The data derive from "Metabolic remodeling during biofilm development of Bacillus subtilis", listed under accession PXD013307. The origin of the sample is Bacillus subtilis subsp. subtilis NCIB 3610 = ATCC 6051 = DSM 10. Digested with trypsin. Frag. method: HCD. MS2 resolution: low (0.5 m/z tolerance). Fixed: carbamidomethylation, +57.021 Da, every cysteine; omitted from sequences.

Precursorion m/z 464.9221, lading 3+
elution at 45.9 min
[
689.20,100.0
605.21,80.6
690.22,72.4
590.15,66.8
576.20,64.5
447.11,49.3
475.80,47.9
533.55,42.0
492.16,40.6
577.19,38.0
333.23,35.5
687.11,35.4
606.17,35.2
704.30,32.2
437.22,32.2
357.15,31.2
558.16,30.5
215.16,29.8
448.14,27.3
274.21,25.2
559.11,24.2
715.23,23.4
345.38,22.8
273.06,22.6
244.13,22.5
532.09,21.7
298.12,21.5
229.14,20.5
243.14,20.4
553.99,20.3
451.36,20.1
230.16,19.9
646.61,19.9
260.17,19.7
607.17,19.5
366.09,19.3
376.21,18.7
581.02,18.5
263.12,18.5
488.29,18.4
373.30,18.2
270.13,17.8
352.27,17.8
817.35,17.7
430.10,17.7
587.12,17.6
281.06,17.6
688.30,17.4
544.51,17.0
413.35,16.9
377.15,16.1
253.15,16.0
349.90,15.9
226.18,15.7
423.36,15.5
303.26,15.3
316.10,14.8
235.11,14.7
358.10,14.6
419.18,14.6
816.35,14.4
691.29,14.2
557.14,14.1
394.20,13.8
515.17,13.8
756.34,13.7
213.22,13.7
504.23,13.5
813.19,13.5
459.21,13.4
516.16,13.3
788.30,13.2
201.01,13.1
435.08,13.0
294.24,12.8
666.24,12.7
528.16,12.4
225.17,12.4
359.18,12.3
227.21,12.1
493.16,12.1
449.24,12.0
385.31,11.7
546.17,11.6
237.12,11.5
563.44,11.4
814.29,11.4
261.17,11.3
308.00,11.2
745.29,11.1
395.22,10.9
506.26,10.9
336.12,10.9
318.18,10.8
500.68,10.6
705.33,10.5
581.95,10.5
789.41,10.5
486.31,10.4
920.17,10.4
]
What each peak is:
303.26: b5 2+
316.10: y2-NH3
333.23: y2
345.38: y5 2+
430.10: y3-NH3
447.11: y3
451.36: y7 2+
492.16: b4
493.16: b4 iso1
576.20: y4
605.21: b5
606.17: b5 iso1
689.20: y5
704.30: b6
705.33: b6 iso1
788.30: y6
817.35: b7
Peptide candidates: {"TKFDLVLENWK": 0.99}
PTMs: none
Formula: C66H101N15O18
Calculated monoisotopic mass: 1391.7449 Da
Bonds covered: 6 of 10
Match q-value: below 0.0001
Protein match: PemK domain protein (zpaH, S5E0Y1)
Precursor neutral mass: 1391.744 Da
Order not fixed by the main ion series: T1-D4, W10-K11